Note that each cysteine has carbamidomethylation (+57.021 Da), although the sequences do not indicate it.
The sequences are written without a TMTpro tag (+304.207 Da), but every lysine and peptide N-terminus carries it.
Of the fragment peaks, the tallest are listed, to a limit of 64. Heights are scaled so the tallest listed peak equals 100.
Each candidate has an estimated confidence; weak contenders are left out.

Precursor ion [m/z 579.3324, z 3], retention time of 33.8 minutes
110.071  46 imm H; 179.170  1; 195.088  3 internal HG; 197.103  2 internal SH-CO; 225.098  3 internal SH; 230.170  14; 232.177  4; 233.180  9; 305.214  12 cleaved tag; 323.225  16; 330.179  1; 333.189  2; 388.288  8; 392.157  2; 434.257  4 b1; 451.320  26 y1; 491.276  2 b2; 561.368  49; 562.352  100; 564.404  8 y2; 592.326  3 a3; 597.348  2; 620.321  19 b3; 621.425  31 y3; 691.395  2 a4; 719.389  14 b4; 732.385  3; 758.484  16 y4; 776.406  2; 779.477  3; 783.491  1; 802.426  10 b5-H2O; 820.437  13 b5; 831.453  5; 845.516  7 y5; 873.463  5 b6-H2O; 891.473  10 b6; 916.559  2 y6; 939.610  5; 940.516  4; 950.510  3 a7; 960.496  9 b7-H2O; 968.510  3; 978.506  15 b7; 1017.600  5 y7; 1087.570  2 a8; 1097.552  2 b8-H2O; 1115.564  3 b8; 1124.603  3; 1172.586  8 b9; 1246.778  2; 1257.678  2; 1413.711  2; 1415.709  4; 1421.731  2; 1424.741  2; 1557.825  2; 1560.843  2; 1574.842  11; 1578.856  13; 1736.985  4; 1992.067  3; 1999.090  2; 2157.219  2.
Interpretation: EGEVTASHGLK (secure, 99%)
PTMs: only the fixed ones
Share of listed intensity explained: 50%
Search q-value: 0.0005
Source protein: FRY microtubule binding protein (Fry, A0A096MKB4)
Precursor neutral mass: 1734.975 Da
Order taken from the database: none

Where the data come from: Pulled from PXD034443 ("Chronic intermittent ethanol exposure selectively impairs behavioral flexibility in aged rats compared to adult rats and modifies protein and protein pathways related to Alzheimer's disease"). Sample from Rattus norvegicus. Digestion was done with trypsin. The peptides were measured on Q Exactive HF.